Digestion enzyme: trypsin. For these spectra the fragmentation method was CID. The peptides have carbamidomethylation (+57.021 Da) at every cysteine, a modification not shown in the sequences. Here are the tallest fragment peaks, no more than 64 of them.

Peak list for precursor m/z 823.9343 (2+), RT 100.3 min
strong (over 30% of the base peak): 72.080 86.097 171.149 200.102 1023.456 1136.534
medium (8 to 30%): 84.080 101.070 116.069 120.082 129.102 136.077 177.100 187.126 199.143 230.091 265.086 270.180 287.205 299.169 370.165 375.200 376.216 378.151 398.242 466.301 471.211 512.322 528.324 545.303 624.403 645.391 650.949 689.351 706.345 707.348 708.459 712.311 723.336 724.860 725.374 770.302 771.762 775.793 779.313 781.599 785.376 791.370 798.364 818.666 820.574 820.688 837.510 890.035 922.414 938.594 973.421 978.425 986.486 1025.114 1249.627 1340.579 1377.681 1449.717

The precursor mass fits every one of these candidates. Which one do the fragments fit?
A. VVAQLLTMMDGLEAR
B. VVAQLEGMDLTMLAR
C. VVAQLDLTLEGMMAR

A

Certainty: very high, 99%
Identified fragments:
ion	m/z
y3	375.200
y5	545.303
y7	791.370
y8	922.414
y9	1023.456
y10	1136.534
y11	1249.627
y12	1377.681
y12++	689.351
y13++	724.860
b2	199.143
b3	270.180
b4	398.242
b6	624.403
a2	171.149
int. AQ	200.102
int. VAQ	299.169
imm V	72.080
imm L/I	86.097
imm Q	101.070